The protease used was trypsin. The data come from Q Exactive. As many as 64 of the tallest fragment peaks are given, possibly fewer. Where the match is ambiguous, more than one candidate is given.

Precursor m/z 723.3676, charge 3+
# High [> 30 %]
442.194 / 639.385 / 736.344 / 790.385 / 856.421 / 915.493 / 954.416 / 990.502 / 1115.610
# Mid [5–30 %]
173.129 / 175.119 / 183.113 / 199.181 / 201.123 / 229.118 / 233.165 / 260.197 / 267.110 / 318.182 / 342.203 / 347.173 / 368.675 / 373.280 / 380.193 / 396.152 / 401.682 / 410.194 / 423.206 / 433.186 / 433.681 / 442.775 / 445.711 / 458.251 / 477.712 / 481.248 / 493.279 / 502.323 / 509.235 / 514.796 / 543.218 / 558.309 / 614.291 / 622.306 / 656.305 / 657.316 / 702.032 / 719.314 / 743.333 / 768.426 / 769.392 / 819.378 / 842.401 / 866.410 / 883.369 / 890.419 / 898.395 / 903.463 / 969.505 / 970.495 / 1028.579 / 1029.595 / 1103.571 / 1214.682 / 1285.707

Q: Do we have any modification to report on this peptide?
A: Yes. What should be reported: oxidation on M3 and oxidation on M7.

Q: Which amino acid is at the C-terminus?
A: K = lysine.

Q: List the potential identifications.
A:
1. KAM[Oxidation]FQNM[Oxidation]AVSLFEHELIK	0.99

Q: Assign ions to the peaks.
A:
ion	m/z
y2	260.20
y3	373.28
y4	502.32
y5	639.39
y6	768.43
y7	915.49
y7²⁺	458.25
y8	1028.58
y8²⁺	514.80
y9	1115.61
y9²⁺	558.31
y10	1214.68
y11	1285.71
b3	347.17
b5	622.31
b6	736.34
b6²⁺	368.68
b7²⁺	442.19
b8	954.42
b8²⁺	477.71
b2-NH3	183.11
b6-NH3	719.31
b7-CH4SO	819.38
b7-H2O²⁺	433.19
b7-NH3²⁺	433.68
b8-CH4SO	890.42
p-CH4SO³⁺	702.03
SL-CO internal	173.13
SL internal	201.12
EH internal	267.11
HEL internal	380.19
EHE internal	396.15
HELI internal	493.28
EHEL internal	509.24
FEHE internal	543.22